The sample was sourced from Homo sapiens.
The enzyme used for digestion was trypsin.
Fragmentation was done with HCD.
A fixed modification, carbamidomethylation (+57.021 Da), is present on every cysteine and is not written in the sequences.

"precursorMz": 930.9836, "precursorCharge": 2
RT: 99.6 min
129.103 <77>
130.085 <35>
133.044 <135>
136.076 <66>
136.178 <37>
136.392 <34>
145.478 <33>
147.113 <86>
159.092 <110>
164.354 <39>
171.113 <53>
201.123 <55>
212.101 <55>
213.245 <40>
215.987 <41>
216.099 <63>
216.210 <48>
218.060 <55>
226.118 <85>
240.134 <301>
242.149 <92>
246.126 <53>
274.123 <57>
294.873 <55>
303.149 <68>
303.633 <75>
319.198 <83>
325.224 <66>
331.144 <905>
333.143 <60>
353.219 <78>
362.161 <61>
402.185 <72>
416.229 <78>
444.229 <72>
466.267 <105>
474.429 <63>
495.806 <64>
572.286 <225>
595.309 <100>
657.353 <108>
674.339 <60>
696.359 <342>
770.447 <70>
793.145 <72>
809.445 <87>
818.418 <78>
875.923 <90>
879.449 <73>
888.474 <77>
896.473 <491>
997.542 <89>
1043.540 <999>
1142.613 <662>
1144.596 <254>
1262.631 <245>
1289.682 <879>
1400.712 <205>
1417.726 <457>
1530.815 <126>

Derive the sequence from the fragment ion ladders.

Neutral precursor mass: 1859.953 Da, from m/z 930.9836 at charge 2+.

Start at 19.018 (water plus a proton) and follow the y series from the C-terminus:
y1 147.113: +128.095 = K
y3 319.198: +172.085 = a mass that would fit A + T
y4 466.267: +147.069 = F
y5 595.309: +129.042 = E
y6 696.359: +101.050 = T
y7 809.445: +113.086 = L/I
y8 896.473: +87.028 = S
y9 1043.540: +147.067 = F
y10 1142.613: +99.073 = V
y11 1289.682: +147.069 = F
y12 1417.726: +128.044 = Q
y13 1530.815: +113.089 = L/I
Gap between the last y ion and the whole peptide (MH+): 330.14 = an unassigned stretch

b ladder from the N-terminus, baseline proton = 1.007:
b2 171.113: +170.106 = a mass that would fit A + V, or G + L/I
b3 331.144: +160.031 = C(+57.02)
b4 444.229: +113.085 = L/I
b5 572.286: +128.057 = Q
b7 818.418: +246.132 = a mass that would fit F + V

Putting the steps together: <170.106>CLQFVFSLTEF<172.085>K. This is not a full sequence. Mass does not tell L from I, so L stands for either.

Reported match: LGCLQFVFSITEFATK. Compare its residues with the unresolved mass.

Gap 170.106 -> LG (170.106)
Gap 172.085 -> AT (172.085)
Total: 1859.949 Da calculated, 1859.953 Da from the precursor.

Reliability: 99%
Peak identities: y1-18 = 129.103, y1-17 = 130.085, imm C(cam) = 133.044, y1 = 147.113, b2 = 171.113, int(SI) = 201.123, int(GC) = 218.060, int(LQ) = 242.149, int(CL-28) = 246.126, int(CL) = 274.123, a3 = 303.149, y3 = 319.198, b3 = 331.144, b4 = 444.229, y4 = 466.267, b5 = 572.286, y5 = 595.309, y6 = 696.359, y7 = 809.445, b7 = 818.418, y8-17 = 879.449, y8 = 896.473, y9 = 1043.540, y10 = 1142.613, y11 = 1289.682, y12-17 = 1400.712, y12 = 1417.726, y13 = 1530.815